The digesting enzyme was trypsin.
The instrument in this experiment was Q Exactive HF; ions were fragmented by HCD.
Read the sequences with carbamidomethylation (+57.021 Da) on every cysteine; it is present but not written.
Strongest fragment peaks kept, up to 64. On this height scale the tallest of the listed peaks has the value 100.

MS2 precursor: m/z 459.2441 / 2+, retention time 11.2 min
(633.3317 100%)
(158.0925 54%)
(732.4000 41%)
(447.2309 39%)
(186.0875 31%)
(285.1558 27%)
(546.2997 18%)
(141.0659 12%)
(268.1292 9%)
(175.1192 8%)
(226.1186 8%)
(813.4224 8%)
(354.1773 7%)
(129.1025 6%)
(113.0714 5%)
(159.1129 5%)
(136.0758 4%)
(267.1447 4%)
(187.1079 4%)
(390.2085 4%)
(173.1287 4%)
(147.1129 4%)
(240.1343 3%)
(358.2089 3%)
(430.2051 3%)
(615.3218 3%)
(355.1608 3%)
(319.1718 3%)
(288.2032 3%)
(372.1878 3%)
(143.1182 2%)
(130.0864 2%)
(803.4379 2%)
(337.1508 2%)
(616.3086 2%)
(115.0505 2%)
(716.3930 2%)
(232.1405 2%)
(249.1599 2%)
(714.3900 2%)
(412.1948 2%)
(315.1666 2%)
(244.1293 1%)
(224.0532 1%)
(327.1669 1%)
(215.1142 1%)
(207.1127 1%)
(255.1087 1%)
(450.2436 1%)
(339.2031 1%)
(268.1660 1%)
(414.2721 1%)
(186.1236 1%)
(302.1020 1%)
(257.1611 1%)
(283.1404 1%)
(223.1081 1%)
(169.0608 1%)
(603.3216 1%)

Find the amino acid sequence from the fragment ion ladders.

Charge 2+ and m/z 459.2441 put the neutral mass of the precursor at 916.474 Da.

From a start of water plus a proton (19.018), the y ions read from the C-terminal end:
y1 175.1192: +156.1014 = R
y2 232.1405: +57.0213 = G
y3 319.1718: +87.0313 = S
y4 390.2085: +71.0367 = A
y5 447.2309: +57.0224 = G
y6 546.2997: +99.0688 = V
y7 633.3317: +87.0320 = S
y8 732.4000: +99.0683 = V
y9 803.4379: +71.0379 = A
From the final y ion to the full peptide (MH+): 114.04 = N

Start at 1.007 (a proton) and follow the b series from the N-terminus:
b2 186.0875: +185.0802 = maybe A + N, or G + Q; order not shown
b3 285.1558: +99.0683 = V
b4 372.1878: +87.0320 = S

Peptide matched to the spectrum: NAVSVGASGR, computed mass 916.473 Da.

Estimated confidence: very strong, 99%
What each peak is: 158.0925 is a2; 159.1129 is int VS-CO; 169.0608 is b2-NH3; 175.1192 is y1; 186.0875 is b2; 187.1079 is int VS; 215.1142 is y2-NH3; 226.1186 is int SVG-H2O; 232.1405 is y2; 244.1293 is int SVG; 257.1611 is a3; 267.1447 is b3-H2O; 268.1292 is b3-NH3; 285.1558 is b3; 315.1666 is int SVGA; 319.1718 is y3; 354.1773 is b4-H2O; 355.1608 is b4-NH3; 372.1878 is b4; 390.2085 is y4; 430.2051 is y5-NH3; 447.2309 is y5; 546.2997 is y6; 615.3218 is y7-H2O; 616.3086 is y7-NH3; 633.3317 is y7; 714.3900 is y8-H2O; 732.4000 is y8; 803.4379 is y9